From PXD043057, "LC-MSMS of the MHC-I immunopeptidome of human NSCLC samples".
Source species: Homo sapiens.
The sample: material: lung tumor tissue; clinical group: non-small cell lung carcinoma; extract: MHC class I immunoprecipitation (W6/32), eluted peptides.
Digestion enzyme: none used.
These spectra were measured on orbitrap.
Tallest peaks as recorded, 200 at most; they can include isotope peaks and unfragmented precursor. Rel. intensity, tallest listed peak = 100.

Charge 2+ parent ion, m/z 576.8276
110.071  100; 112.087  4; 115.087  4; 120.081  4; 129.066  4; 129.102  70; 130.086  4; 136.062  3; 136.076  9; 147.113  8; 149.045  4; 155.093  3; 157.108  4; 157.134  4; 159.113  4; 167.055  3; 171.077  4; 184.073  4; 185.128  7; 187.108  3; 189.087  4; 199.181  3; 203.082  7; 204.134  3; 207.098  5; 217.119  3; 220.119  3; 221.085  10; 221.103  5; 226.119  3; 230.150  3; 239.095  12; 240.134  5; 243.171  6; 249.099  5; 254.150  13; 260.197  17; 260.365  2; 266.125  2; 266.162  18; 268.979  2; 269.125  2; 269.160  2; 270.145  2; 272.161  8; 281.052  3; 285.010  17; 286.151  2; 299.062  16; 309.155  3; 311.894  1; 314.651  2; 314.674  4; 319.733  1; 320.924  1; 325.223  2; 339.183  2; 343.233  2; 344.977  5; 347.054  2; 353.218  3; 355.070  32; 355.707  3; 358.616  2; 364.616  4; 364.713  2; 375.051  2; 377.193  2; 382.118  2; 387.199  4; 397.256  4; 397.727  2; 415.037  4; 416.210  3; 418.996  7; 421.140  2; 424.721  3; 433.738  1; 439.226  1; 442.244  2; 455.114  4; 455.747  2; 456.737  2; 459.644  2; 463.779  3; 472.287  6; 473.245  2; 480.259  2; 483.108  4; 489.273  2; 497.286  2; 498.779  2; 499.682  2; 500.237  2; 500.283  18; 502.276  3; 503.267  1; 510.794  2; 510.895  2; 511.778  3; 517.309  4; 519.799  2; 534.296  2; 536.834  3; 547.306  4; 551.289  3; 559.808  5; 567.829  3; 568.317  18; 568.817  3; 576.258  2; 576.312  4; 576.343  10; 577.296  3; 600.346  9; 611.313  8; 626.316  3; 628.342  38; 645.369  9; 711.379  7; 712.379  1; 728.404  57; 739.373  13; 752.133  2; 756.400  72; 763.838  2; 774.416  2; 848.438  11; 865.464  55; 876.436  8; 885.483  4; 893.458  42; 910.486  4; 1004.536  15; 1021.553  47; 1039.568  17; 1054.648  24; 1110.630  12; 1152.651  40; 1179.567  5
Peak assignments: y2 = 260.197 | y3 = 397.256 | y8^2 = 498.779 | b2 = 286.151 | b3 = 387.199 | b4 = 500.283 | b5 = 628.342 | b5^2 = 314.674 | b6 = 756.400 | b7 = 893.458 | b8 = 1021.553 | y2-NH3 = 243.171 | b2-NH3 = 269.125 | b5-NH3 = 611.313 | b6-NH3 = 739.373 | b7-NH3 = 876.436 | b8-NH3 = 1004.536 | b8-H2O^2 = 502.276 | a4 = 472.287 | a5 = 600.346 | a6 = 728.404 | a7 = 865.464 | parent-NH3^2 = 568.317 | parent = 1152.651 | immonium H = 110.071 | immonium R-NH3 = 112.087 | parent-NH3^2 iso1 = 568.817
What it could be:
  RETLQQHKL | very strong
Elemental formula: C49H85N17O15 | Monoisotopic mass: 1151.6411 Da | Mass error: -0.4 ppm | Explained intensity: 51% | Bond coverage: 8 of 8 | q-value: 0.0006 | Protein: Endoplasmin (HSP90B1, P14625) | Location: 448-456 | Protein's organism: Homo sapiens | Measured neutral mass: 1151.641 Da